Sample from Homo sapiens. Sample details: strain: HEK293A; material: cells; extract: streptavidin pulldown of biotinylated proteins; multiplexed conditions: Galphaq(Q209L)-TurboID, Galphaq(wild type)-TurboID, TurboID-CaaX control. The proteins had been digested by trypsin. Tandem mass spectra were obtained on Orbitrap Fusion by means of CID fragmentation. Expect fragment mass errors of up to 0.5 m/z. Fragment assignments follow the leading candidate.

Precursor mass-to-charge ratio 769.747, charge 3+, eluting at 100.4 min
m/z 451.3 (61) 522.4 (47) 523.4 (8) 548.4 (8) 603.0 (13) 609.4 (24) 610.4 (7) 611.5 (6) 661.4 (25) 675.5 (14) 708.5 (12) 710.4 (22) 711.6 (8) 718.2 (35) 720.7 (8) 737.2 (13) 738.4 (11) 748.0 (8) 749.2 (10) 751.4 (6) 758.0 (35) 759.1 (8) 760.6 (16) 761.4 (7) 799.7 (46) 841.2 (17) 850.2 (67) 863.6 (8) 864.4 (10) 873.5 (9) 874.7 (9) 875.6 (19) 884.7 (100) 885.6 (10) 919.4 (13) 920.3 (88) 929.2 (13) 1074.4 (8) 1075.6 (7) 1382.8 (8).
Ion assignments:
- 451.3: y1
- 522.4: y2
- 523.4: y2 isotope
- 548.4: b3
- 603.0: b9-18^2+
- 609.4: y3
- 610.4: y3 isotope
- 661.4: b10^2+
- 708.5: b4
- 710.4: y4
- 711.6: y4 isotope
- 718.2: b11^2+
- 799.7: b12^2+
- 841.2: b13-18^2+
- 850.2: b13^2+
- 873.5: y5
- 884.7: b14-18^2+
- 919.4: b6
- 920.3: b15-18^2+
- 929.2: b15^2+
Sequences that fit:
#1 (tmtpro)-TAAC(cam)PNSSEVLYTSAK(tmtpro): 99%
Modified residues: a TMTpro tag on the N-terminus, carbamidomethylation on C4 and a TMTpro tag on K16 | Formula: C87[13C]14H165N21[15N]4O33S | Monoisotopic mass: 2306.2073 Da | Explained intensity: 74% | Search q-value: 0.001 | Protein: Nesprin-2 (SYNE2, Q8WXH0) | Residues: 6158-6173 | Species: Homo sapiens | Order not shown by the fragments: T1-A3, P5-N6, S7-V10